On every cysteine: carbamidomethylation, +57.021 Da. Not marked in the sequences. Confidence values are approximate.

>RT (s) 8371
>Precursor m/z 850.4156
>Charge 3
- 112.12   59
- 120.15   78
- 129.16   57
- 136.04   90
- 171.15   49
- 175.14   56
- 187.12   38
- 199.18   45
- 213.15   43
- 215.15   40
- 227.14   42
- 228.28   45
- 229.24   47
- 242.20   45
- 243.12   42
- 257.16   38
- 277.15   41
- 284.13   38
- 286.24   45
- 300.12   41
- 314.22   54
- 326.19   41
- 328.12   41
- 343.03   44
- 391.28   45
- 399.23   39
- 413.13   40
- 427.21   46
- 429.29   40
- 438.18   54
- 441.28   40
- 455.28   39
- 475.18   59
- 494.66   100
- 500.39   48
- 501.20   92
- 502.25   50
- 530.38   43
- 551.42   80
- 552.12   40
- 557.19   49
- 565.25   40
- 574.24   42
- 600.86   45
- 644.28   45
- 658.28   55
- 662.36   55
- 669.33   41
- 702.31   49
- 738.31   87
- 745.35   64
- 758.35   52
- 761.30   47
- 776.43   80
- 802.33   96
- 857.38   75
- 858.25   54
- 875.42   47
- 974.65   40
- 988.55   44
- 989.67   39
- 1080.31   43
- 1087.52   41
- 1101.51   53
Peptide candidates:
* (+26)-VMSMVDSVLLVVDAFDGPM(ox)PQTR - very likely, 90%
Calculated mass: 2548.2376 Da
Error: -4.9 ppm
Observed mass: 2548.225 Da
Assigned peaks:
175.14,y1
501.20,y4
745.35,y6
802.33,y7
257.16,b2
475.18,b4
574.24,b5
875.42,b8
1101.51,b10
600.86,b11^2
988.55,y18^2 or b9
120.15,Imm-F

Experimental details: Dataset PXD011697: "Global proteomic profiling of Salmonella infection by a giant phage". The sample comes from Salmonella phage SPN3US. Sample details: material: cells; medium: M9CA medium with glucose. Protease used: trypsin. Run on Orbitrap Fusion Lumos. Low-resolution MS/MS; allow 0.5 m/z on fragment masses.